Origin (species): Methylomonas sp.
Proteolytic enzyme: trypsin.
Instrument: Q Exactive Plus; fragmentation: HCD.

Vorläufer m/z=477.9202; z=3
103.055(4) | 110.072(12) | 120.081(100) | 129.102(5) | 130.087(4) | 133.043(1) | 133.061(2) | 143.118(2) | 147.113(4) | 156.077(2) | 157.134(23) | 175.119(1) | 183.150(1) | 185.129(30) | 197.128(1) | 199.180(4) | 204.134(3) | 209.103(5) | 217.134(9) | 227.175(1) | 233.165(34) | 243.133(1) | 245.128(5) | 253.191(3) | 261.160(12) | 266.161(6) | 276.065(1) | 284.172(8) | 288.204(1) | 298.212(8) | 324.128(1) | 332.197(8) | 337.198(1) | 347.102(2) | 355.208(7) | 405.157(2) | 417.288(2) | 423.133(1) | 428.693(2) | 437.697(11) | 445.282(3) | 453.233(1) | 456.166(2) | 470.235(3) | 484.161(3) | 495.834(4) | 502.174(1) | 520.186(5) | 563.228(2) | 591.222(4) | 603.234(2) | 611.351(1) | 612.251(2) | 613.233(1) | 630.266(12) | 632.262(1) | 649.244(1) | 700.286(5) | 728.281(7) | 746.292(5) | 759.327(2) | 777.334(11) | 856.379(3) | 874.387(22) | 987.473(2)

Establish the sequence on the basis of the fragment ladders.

With a charge of 3+, the precursor at m/z 477.9202 amounts to 1430.739 Da as a neutral molecule.

Start at 19.018 (water plus a proton) and follow the y series from the C-terminus:
y1 147.113: +128.095 = K
y2 284.172: +137.059 = H
y3 355.208: +71.036 = A
y4 470.235: +115.027 = D
y5 630.266: +160.031 = C(+57.02)
y6 777.334: +147.068 = F
y7 874.387: +97.053 = P
y8 987.473: +113.086 = L/I
End of the y ladder to MH+: 444.27 = unidentified residues

b series, read from the N-terminus, starting from a proton (1.007):
b2 261.160: +260.153 = a mass that would fit F + L/I
b3 332.197: +71.037 = A
b4 445.282: +113.085 = L/I

Putting the steps together: [gap 260.153]ALLPFC(cam)DAHK. This is not a full sequence. Each L may be isoleucine.

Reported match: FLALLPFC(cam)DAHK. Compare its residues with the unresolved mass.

FL weighs 260.152, for the gap of 260.153.
Its calculated mass is 1430.738 Da, and the precursor gives 1430.739.

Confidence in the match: firm, 99%
Fragment ions:
m/z 110.072: imm(H)
m/z 120.081: imm(F)
m/z 129.102: y1-H2O
m/z 130.087: y1-NH3
m/z 133.043: imm(C(cam))
m/z 147.113: y1
m/z 157.134: int. LA-CO
m/z 185.129: int. LA
m/z 199.180: int. LL-CO
m/z 209.103: int. AH
m/z 217.134: int. PF-CO
m/z 227.175: int. LL
m/z 233.165: a2
m/z 245.128: int. PF
m/z 261.160: b2
m/z 266.161: y2-H2O
m/z 276.065: int. C(cam)D
m/z 284.172: y2
m/z 298.212: int. LAL
m/z 324.128: int. DAH
m/z 332.197: b3
m/z 337.198: y3-H2O
m/z 347.102: int. C(cam)DA
m/z 355.208: y3
m/z 405.157: int. PFC(cam)
m/z 417.288: a4
m/z 423.133: int. FC(cam)D
m/z 428.693: y7-H2O(2+)
m/z 437.697: y7(2+)
m/z 445.282: b4
m/z 470.235: y4
m/z 484.161: int. C(cam)DAH
m/z 520.186: int. PFC(cam)D
m/z 591.222: int. PFC(cam)DA
m/z 612.251: y5-H2O
m/z 630.266: y5
m/z 728.281: int. PFC(cam)DAH
m/z 759.327: y6-H2O
m/z 777.334: y6
m/z 856.379: y7-H2O
m/z 874.387: y7
m/z 987.473: y8